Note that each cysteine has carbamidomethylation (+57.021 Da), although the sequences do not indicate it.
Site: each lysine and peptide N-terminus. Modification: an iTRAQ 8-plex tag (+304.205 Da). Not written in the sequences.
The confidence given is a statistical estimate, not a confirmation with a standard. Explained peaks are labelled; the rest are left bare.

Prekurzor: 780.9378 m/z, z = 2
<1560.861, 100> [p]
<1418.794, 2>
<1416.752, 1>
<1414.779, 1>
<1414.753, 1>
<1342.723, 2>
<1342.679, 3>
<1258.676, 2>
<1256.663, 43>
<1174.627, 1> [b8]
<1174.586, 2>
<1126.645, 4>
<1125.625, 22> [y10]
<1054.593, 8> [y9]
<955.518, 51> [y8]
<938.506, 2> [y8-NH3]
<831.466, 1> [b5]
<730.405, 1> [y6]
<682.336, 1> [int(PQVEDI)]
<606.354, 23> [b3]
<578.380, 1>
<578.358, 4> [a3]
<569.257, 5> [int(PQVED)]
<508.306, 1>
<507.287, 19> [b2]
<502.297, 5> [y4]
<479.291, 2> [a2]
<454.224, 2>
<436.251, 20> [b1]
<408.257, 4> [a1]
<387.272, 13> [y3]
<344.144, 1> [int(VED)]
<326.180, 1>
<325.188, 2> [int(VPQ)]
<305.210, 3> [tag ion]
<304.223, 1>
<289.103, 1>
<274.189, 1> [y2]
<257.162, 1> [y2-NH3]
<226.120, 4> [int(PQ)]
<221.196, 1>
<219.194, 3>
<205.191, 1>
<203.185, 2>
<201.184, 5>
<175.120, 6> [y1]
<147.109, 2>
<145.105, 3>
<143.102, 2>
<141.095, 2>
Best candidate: MAVPQVEDIVR
Confidence in the match: 99%
Chemical formula: C61[13C]7H117N18[15N]O20S; Monoisotopic mass: 1559.8648 Da; Explained intensity: 77%; Cleavages seen: 8 of 10; Precursor neutral mass: 1559.861 Da

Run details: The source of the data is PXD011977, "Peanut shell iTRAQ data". The material is from Arachis hypogaea. Sample details: run type: fraction series; material: shell; extract: high-pH reversed-phase peptide fraction; itraq channels: mixed treatment conditions. The digesting enzyme was trypsin. Instrument = TripleTOF 5600.